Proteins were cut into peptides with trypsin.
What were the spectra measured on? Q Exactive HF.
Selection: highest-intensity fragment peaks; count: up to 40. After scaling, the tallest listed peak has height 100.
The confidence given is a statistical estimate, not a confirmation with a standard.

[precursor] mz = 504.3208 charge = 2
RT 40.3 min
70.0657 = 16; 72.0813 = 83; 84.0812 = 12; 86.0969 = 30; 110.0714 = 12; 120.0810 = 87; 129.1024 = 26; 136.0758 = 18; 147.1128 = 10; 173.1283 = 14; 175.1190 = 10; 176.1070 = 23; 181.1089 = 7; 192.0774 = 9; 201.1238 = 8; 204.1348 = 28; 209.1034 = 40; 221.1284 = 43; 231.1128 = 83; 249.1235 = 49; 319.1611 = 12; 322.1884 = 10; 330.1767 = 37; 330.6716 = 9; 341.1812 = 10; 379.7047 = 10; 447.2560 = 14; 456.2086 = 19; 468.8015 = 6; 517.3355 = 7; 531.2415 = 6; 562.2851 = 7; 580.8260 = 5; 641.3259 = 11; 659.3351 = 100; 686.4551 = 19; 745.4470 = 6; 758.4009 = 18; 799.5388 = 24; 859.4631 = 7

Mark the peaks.
y1 +R (175.1190) | y6 (686.4551) | y7 +L (799.5388) | y8^2 +H (468.8015) | b2 +AH (209.1034) | b3 +L (322.1884) | a2 (181.1089) | imm(V) (72.0813) | imm(L/I) (86.0969) | imm(H) (110.0714)

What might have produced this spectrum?
* AHLSVVLLR 0.98

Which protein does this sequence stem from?
Intercellular adhesion molecule 1 (ICAM1, Q95132), residues 143 to 151; number of other genes with the same peptide: 2.

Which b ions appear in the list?
b2 and b3.